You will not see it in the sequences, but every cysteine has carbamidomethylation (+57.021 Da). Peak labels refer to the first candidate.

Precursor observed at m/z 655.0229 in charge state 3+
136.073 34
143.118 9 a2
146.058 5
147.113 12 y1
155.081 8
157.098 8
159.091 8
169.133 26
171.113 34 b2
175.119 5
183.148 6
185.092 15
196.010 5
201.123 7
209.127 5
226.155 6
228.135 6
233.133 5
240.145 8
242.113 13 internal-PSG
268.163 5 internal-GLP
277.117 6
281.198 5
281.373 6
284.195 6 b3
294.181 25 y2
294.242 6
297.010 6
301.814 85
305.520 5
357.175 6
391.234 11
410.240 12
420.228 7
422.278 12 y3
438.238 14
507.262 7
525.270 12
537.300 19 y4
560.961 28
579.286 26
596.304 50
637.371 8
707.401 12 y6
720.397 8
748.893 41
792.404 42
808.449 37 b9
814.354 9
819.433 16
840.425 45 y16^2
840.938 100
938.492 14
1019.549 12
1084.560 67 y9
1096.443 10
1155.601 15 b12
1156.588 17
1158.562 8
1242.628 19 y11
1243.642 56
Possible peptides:
1. LGLPSGPVSAFETAVDKFK (99%)
PTMs: none
Calculated monoisotopic mass: 1962.0462 Da
Precursor error: +0.3 ppm
Bonds covered: 11 of 18
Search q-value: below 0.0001
Species: Sordaria macrospora
Observed mass: 1962.047 Da

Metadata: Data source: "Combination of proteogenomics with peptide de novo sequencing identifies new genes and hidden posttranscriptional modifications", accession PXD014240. Source organism: Sordaria macrospora. Recorded for this sample: strain: R19027 (wild type); genotype: wild type; genome: PRJNA391581; material: mycelium; time: 7 days; medium: BMM liquid medium; method: trypsin digestion, pH 8. Proteins were proteolysed with trypsin.